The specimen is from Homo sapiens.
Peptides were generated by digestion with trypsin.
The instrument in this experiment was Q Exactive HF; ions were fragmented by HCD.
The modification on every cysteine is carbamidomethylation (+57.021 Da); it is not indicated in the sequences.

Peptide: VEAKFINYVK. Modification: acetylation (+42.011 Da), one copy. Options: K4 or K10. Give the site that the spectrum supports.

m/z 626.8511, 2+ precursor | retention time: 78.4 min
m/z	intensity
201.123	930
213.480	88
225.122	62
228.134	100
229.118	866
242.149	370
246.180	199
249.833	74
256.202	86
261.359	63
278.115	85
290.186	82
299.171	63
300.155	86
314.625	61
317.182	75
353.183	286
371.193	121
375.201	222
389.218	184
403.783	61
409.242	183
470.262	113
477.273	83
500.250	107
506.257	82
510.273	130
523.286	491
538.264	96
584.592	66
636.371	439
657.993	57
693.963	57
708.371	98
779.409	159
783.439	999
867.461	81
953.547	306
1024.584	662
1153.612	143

Placement on K4 fits y4+ at 523.286, y5+ at 636.371 and y6+ at 783.439; placement on K10 does not. The modification lies on K4, hence VEAK(ac)FINYVK.

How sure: secure, 99%
Ion assignments:
201.12 → a2+
228.13 → int. IN
229.12 → b2+
242.15 → int. AK(ac)
246.18 → y2+
278.12 → int. NY
300.16 → b3+
353.18 → int. EAK(ac)-H2O
371.19 → int. EAK(ac)
375.20 → int. FIN
389.22 → int. AK(ac)F
409.24 → y3+
470.26 → b4+
477.27 → y7++
506.26 → y4-NH3+
523.29 → y4+
538.26 → int. FINY
636.37 → y5+
783.44 → y6+
953.55 → y7+
1024.58 → y8+
1153.61 → y9+